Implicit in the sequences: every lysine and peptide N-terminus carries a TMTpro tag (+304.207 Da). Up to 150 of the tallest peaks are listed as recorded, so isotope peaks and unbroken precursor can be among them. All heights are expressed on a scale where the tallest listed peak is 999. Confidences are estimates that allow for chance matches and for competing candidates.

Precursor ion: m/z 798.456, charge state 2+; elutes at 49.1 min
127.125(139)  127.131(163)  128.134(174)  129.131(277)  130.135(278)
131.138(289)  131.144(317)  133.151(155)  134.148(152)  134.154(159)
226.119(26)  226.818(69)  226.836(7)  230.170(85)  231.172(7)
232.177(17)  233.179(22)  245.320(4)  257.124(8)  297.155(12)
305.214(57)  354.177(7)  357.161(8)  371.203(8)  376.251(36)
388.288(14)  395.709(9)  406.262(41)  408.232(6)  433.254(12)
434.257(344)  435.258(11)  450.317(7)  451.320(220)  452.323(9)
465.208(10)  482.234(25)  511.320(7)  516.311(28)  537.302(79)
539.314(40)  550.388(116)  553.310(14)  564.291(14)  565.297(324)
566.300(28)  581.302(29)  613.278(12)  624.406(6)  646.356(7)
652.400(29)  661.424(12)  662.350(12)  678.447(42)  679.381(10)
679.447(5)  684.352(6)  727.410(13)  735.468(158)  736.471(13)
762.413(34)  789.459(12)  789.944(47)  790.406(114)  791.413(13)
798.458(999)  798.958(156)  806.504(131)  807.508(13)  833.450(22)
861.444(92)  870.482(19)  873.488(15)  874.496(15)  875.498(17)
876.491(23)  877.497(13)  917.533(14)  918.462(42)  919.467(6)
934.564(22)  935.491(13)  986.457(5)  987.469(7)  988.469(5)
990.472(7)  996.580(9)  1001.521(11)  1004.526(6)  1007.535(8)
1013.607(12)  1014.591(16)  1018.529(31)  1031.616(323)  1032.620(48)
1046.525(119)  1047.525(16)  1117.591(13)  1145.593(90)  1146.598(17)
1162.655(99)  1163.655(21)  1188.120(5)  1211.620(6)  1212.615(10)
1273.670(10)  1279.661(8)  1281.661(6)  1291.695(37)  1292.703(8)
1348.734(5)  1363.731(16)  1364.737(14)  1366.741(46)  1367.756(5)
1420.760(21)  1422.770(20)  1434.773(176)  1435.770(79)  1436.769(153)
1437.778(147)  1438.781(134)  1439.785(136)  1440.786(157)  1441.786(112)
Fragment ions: [(127.125, "tag reporter"), (127.131, "tag reporter"), (128.134, "tag reporter"), (129.131, "tag reporter"), (130.135, "tag reporter"), (131.138, "tag reporter"), (131.144, "tag reporter"), (133.151, "tag reporter"), (134.148, "tag reporter"), (134.154, "tag reporter"), (226.119, "internal PQ"), (257.124, "internal QAG"), (297.155, "internal PQA"), (305.214, "cleaved tag"), (354.177, "internal PQAG"), (357.161, "internal MPQ"), (406.262, "a1"), (434.257, "b1"), (435.258, "b1 M+1"), (451.320, "y1"), (452.323, "y1 M+1"), (482.234, "internal PQAGQ"), (516.311, "y7^2"), (537.302, "a2"), (550.388, "y2"), (565.297, "b2"), (566.300, "b2 M+1"), (581.302, "internal PQAGQV"), (661.424, "y3-NH3"), (662.350, "b3"), (678.447, "y3"), (679.447, "y3 M+1"), (735.468, "y4"), (736.471, "y4 M+1"), (762.413, "a4"), (789.944, "p-NH3^2"), (790.406, "b4"), (791.413, "b4 M+1"), (798.458, "p^2"), (798.958, "p^2 M+1"), (806.504, "y5"), (807.508, "y5 M+1"), (833.450, "a5"), (861.444, "b5"), (917.533, "y6-NH3"), (918.462, "b6"), (919.467, "b6 M+1"), (934.564, "y6"), (1014.591, "y7-NH3"), (1018.529, "a7"), (1031.616, "y7"), (1032.620, "y7 M+1"), (1046.525, "b7"), (1047.525, "b7 M+1"), (1145.593, "b8"), (1146.598, "b8 M+1"), (1162.655, "y8"), (1163.655, "y8 M+1")]
Possible identities:
  EMPQAGQVK 0.99
Modifications: only the fixed ones | Share of listed intensity explained: 76% | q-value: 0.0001 | From protein: Ribonuclease Y 1 (rny1, Q6MNQ3) | Protein positions: 499-507 | Observed mass: 1594.897 Da | Residues whose order the peaks leave open: none

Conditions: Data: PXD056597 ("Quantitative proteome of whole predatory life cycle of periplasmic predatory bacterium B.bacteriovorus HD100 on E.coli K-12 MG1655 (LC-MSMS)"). The sample comes from Bdellovibrio bacteriovorus HD100. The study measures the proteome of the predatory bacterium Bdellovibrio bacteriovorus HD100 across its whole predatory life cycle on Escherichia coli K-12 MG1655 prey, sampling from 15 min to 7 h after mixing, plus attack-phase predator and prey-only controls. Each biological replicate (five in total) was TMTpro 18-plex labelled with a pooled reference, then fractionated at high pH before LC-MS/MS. The sample: strain: HD100 and K-12 MG1655; material: cell pellet; genotype: wild type; medium: Ca/HEPES buffer. The proteins had been digested by trypsin. The instrument in this experiment was Orbitrap Fusion Lumos.